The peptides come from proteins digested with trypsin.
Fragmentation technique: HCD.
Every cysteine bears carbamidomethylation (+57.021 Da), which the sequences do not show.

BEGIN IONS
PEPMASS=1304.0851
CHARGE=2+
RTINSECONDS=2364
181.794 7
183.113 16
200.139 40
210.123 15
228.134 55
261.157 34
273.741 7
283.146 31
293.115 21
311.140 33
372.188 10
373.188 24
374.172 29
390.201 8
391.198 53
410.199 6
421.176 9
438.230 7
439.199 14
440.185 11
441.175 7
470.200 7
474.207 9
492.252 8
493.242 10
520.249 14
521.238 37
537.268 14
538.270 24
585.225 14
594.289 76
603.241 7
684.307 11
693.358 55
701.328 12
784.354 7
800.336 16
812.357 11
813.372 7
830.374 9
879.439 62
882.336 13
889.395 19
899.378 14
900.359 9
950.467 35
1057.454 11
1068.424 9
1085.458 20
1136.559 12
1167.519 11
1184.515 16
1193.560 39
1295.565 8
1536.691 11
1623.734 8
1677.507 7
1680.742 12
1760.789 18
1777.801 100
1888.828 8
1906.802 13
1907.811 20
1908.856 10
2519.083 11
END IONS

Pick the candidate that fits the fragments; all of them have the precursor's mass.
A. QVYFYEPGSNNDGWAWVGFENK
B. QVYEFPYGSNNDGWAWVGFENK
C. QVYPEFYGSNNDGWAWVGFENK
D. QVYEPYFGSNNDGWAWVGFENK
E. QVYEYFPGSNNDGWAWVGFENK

A: QVYFYEPGSNNDGWAWVGFENK. The b and y ion matches total 21 for A, 16 for B, 15 for C, 16 for D and 19 for E.

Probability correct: 0.99
Identified fragments: y2 = 261.157, y3 = 390.201, y4 = 537.268, y5 = 594.289, y6 = 693.358, y7 = 879.439, y8 = 950.467, y9 = 1136.559, y10 = 1193.560, y13 = 1536.691, y14 = 1623.734, y14^2 = 812.357, y15 = 1680.742, y16 = 1777.801, y16^2 = 889.395, y17 = 1906.802, b2 = 228.134, b3 = 391.198, b4 = 538.270, b5 = 701.328, b6 = 830.374, y3-18 = 372.188, y16-17 = 1760.789, y17-18 = 1888.828, b2-18 = 210.123, b3-18 = 373.188, b3-17 = 374.172, b4-18 = 520.249, b4-17 = 521.238, b5-17 = 684.307, b10-18 = 1167.519, a2 = 200.139, precursor-17^2 = 1295.565, internal YF-28 = 283.146, internal YE = 293.115, internal YF = 311.140, internal FYE = 440.185, internal PGSNN = 470.200, internal PGSNND = 585.225, internal YFYE = 603.241, y17 13C = 1907.811